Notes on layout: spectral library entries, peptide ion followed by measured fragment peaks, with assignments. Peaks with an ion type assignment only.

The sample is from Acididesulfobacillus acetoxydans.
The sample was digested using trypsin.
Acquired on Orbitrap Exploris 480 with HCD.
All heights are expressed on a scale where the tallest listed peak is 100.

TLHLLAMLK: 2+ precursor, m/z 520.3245
104.05|12 = immonium M
110.07|63 = immonium H
129.10|75 = y1-18
130.09|17 = y1-17
147.11|30 = y1
187.15|53 = a2
223.16|10 = int(LH-28)
251.15|25 = int(LH)
260.20|15 = y2
352.20|28 = b3
413.26|100 = y7^2+
435.27|12 = int(HLLA)
465.28|12 = b4
575.36|25 = y5
649.41|41 = b6
688.45|35 = y6
780.44|12 = b7
825.51|37 = y7
How sure: 99%

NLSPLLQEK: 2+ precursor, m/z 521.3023
129.10|26 = y1-18
147.11|7 = y1
173.13|41 = int(LS-28)
183.11|16 = int(LS-18)
183.15|9 = int(PL-28)
200.14|100 = a2
201.12|40 = int(LS)
211.11|16 = b2-17
211.15|10 = int(PL)
228.14|58 = b2
315.17|14 = b3
364.22|14 = y6^2+
386.21|7 = y3-18
387.19|9 = y3-17
404.22|14 = y3
452.29|8 = int(PLLQ)
517.30|22 = y4
630.39|11 = y5
727.44|84 = y6
814.47|90 = y7
How sure: 99%

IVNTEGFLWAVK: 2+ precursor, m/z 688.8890
120.08|10 = immonium F
129.10|48 = y1-18
130.09|9 = y1-17
147.11|23 = y1
185.17|100 = a2
213.16|42 = b2
214.12|7 = int(VN)
216.10|13 = int(NT)
228.17|8 = y2-18
317.22|14 = y3
327.21|11 = b3
503.30|20 = y4
573.80|11 = y10-18^2+
574.30|14 = y10-18^2+ 13C
616.38|7 = y5
820.48|28 = y7
949.52|16 = y8
1050.57|18 = y9
1147.58|10 = y10-17
1164.61|45 = y10
How sure: 99%